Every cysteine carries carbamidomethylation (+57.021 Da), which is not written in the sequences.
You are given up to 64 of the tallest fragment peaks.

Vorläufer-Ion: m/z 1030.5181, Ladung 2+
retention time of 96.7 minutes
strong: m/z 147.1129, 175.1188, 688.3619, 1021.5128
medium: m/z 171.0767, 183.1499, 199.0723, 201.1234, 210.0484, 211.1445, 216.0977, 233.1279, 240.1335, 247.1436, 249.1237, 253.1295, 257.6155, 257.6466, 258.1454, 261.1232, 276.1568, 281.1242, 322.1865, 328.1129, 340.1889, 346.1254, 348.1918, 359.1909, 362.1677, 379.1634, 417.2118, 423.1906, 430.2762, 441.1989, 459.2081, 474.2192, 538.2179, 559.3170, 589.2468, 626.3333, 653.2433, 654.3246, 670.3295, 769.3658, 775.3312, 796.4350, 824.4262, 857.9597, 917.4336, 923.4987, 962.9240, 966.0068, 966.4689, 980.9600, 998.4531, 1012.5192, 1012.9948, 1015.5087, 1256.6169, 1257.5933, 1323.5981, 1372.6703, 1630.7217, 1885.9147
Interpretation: ESELSQISIRNDEELAAR
Reliability: high, 90%
Runners-up: nothing close
PTMs: none
Calculated mass: 2059.0182 Da
Share of listed intensity explained: 43%
From protein: Non-muscle myosin heavy chain II (nmy-2, Q22869)
Position in protein: 1099-1116
Taxon: Caenorhabditis elegans
Observed mass: 2059.022 Da
Order not shown by the fragments: E1-E3, S5-R10, N11-D12, L15-A17
Interpreted peaks:
175.1188,y1 +R
430.2762,y4 +LAA
559.3170,y5 +E
688.3619,y6 +E
917.4336,y8 +ND
857.9597,y15++
346.1254,b3 +ESE
459.2081,b4 +L
1372.6703,b12
1885.9147,b17
1256.6169,y11-NH3
199.0723,b2-H2O
328.1129,b3-H2O
441.1989,b4-H2O
769.3658,b7-H2O
1021.5128,p-H2O++
201.1234,LS internal
216.0977,SQ internal

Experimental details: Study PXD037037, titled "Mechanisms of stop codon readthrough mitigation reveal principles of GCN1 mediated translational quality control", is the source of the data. The study covers Caenorhabditis elegans and Homo sapiens. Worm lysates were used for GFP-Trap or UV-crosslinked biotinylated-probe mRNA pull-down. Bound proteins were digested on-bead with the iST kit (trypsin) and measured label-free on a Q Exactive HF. Digestion of the proteins employed trypsin. Fragment spectra were generated by HCD and measured on Q Exactive HF.